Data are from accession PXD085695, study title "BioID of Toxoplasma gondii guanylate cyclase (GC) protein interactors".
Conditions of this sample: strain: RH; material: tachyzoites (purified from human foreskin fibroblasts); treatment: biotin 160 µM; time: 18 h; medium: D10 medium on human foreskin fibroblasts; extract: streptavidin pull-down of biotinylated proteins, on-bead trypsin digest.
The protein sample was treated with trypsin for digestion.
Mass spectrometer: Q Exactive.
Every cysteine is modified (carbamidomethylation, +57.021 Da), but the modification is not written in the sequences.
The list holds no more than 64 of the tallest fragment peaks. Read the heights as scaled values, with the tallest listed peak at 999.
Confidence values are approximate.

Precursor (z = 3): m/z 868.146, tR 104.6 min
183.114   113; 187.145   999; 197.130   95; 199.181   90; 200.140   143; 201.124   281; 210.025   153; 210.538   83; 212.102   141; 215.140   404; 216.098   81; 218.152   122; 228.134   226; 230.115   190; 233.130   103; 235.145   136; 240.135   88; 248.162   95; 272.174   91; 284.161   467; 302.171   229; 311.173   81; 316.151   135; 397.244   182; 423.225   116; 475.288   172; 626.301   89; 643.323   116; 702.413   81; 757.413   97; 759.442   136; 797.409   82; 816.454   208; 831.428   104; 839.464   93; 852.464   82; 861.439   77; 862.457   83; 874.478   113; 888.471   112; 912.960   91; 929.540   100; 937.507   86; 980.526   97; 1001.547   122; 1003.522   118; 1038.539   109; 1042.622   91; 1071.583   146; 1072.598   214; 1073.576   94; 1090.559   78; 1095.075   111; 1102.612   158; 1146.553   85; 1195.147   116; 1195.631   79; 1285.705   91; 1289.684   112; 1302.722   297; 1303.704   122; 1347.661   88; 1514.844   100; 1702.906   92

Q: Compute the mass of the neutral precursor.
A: Neutral mass = 3 × (m/z − 1.00728) = 2601.416 Da.

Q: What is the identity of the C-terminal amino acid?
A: K = lysine.

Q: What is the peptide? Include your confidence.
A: {"TLSIIDSGIGMTKQDLINNLGTVAK": 0.99}

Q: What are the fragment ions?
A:
a2	187.145
b2-H2O	197.130
y2-H2O	200.140
y2-NH3	201.124
b2	215.140
y2	218.152
internal IN	228.134
b3-H2O	284.161
b3	302.171
internal IDS	316.151
b4-H2O	397.244
y5	475.288
y7	702.413
y8	816.454
p-NH3+++	862.457
y9	929.540
y19++	980.526
y10	1042.622
y12	1285.705
y14	1514.844
y16	1702.906

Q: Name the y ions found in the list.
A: y2, y5, y7, y8, y9, y10, y12, y14, y16 and y19.

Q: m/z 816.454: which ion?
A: The ion at m/z 816.454 is y8, corresponding to the last 8 residues (NNLGTVAK), charge 1+.

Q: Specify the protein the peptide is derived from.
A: Heat shock protein 90, putative (BN1205_104350, B9QJS4), residues 156 to 180.

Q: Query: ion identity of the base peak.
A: m/z 187.145 is labelled a2, which refers to the first 2 residues (TL), charge 1+, minus CO.